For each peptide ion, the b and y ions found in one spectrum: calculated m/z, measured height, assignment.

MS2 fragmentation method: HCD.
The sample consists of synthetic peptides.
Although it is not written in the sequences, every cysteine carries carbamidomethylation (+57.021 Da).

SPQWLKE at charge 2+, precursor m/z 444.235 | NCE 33
pk 148.06 0.530 = y1
pk 185.09 0.410 = b2
pk 276.16 1.000 = y2
pk 313.15 0.220 = b3
pk 352.19 0.030 = y5++
pk 389.24 0.310 = y3
pk 400.72 0.910 = y6++
pk 499.23 0.180 = b4
pk 575.32 0.550 = y4
pk 612.31 0.090 = b5
pk 703.38 0.290 = y5
pk 800.43 0.100 = y6

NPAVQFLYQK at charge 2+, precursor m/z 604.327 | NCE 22
pk 147.11 0.150 = y1
pk 212.10 0.480 = b2
pk 275.17 0.120 = y2
pk 283.14 0.420 = b3
pk 382.21 0.360 = b4
pk 413.73 0.040 = y6++
pk 438.23 0.370 = y3
pk 463.26 0.030 = y7++
pk 498.78 0.060 = y8++
pk 510.27 0.110 = b5
pk 547.31 1.000 = y9++
pk 551.32 0.160 = y4
pk 657.34 0.080 = b6
pk 698.39 0.360 = y5
pk 770.42 0.140 = b7
pk 826.45 0.630 = y6
pk 925.51 0.430 = y7
pk 933.48 0.050 = b8
pk 996.55 0.200 = y8
pk 1061.54 0.040 = b9
pk 1093.60 0.010 = y9

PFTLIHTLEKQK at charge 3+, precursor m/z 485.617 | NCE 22
pk 147.11 0.070 = y1
pk 245.13 0.250 = b2
pk 275.17 0.030 = y2
pk 346.18 0.040 = b3
pk 355.21 0.190 = b6++
pk 373.72 0.070 = y6++
pk 403.27 0.030 = y3
pk 405.73 0.110 = b7++
pk 442.25 0.080 = y7++
pk 459.26 0.050 = b4
pk 462.27 0.030 = b8++
pk 498.80 0.060 = y8++
pk 526.79 0.030 = b9++
pk 532.31 0.040 = y4
pk 555.34 0.080 = y9++
pk 572.34 0.060 = b5
pk 590.84 0.040 = b10++
pk 605.86 1.000 = y10++
pk 645.39 0.080 = y5
pk 654.87 0.060 = b11++
pk 679.40 0.630 = y11++
pk 709.40 0.020 = b6
pk 746.44 0.130 = y6
pk 883.50 0.020 = y7

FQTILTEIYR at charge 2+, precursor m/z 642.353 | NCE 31
pk 175.12 0.110 = y1
pk 276.13 0.500 = b2
pk 338.18 0.050 = y2
pk 377.18 0.140 = b3
pk 451.27 0.090 = y3
pk 490.27 0.020 = b4
pk 580.31 0.090 = y4
pk 681.36 0.380 = y5
pk 794.44 0.520 = y6
pk 907.52 0.310 = y7
pk 1008.57 1.000 = y8

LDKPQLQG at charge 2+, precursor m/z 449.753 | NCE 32
pk 204.10 0.422 = y2
pk 229.12 0.411 = b2
pk 291.67 0.111 = b5++
pk 317.18 0.133 = y3
pk 348.21 0.167 = b6++
pk 357.21 0.233 = b3
pk 454.27 0.033 = b4
pk 542.29 0.700 = y5
pk 582.32 1.000 = b5
pk 670.39 0.600 = y6
pk 695.41 0.600 = b6
pk 785.42 0.633 = y7

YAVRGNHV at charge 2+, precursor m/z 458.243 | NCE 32
pk 118.09 0.120 = y1
pk 235.11 0.170 = b2
pk 255.15 0.180 = y2
pk 274.15 0.010 = b5++
pk 291.66 0.010 = y5++
pk 334.18 0.010 = b3
pk 341.19 0.030 = y6++
pk 369.19 0.040 = y3
pk 376.71 0.170 = y7++
pk 399.70 0.440 = b7++
pk 426.21 0.050 = y4
pk 490.28 0.060 = b4
pk 547.30 0.060 = b5
pk 582.31 0.100 = y5
pk 661.34 1.000 = b6
pk 681.38 0.230 = y6
pk 752.42 0.310 = y7
pk 798.40 0.290 = b7

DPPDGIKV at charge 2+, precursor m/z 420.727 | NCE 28
pk 118.09 0.130 = y1
pk 213.09 0.240 = b2
pk 246.18 0.190 = y2
pk 310.14 0.030 = b3
pk 314.69 0.170 = y6++
pk 363.21 0.270 = y7++
pk 416.29 0.120 = y4
pk 482.19 0.010 = b5
pk 531.31 0.110 = y5
pk 595.27 0.050 = b6
pk 628.37 1.000 = y6
pk 725.42 0.030 = y7

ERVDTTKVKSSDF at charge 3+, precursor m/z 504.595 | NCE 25
pk 166.09 0.607 = y1
pk 281.11 0.143 = y2
pk 341.67 0.048 = y6++
pk 405.72 0.179 = y7++
pk 415.72 0.060 = b7++
pk 455.18 0.036 = y4
pk 456.25 0.226 = y8++
pk 465.26 0.107 = b8++
pk 500.25 0.607 = b4
pk 506.77 0.822 = y9++
pk 529.30 0.131 = b9++
pk 572.82 0.060 = b10++
pk 583.27 0.167 = y5
pk 601.29 0.143 = b5
pk 613.82 0.036 = y11++
pk 616.34 0.131 = b11++
pk 673.85 1.000 = b12++
pk 682.34 0.405 = y6
pk 702.34 0.322 = b6
pk 810.44 0.119 = y7
pk 830.44 0.048 = b7
pk 911.48 0.036 = y8
pk 929.51 0.024 = b8

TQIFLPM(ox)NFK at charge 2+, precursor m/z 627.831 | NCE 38
pk 147.11 0.030 = y1
pk 230.11 1.000 = b2
pk 294.18 0.050 = y2
pk 343.20 0.140 = b3
pk 408.22 0.150 = y3
pk 490.27 0.010 = b4
pk 555.26 0.040 = y4
pk 652.31 0.470 = y5
pk 765.40 0.060 = y6
pk 912.46 0.040 = y7
pk 1025.55 0.020 = y8

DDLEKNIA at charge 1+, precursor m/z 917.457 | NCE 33
pk 203.14 0.020 = y2
pk 231.06 0.350 = b2
pk 317.18 0.030 = y3
pk 344.15 1.000 = b3
pk 445.28 0.510 = y4
pk 473.19 0.620 = b4
pk 574.32 0.060 = y5
pk 601.28 0.160 = b5
pk 715.33 0.970 = b6
pk 802.43 0.020 = y7
pk 828.41 0.300 = b7

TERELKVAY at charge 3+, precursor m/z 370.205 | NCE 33
pk 182.08 1.000 = y1
pk 231.10 0.060 = b2
pk 253.12 0.330 = y2
pk 379.21 0.060 = b6++
pk 387.20 0.150 = b3
pk 428.75 0.160 = b7++
pk 439.76 0.070 = y7++
pk 464.27 0.090 = b8++
pk 480.28 0.100 = y4
pk 504.28 0.130 = y8++
pk 516.24 0.200 = b4
pk 629.33 0.280 = b5
pk 757.42 0.280 = b6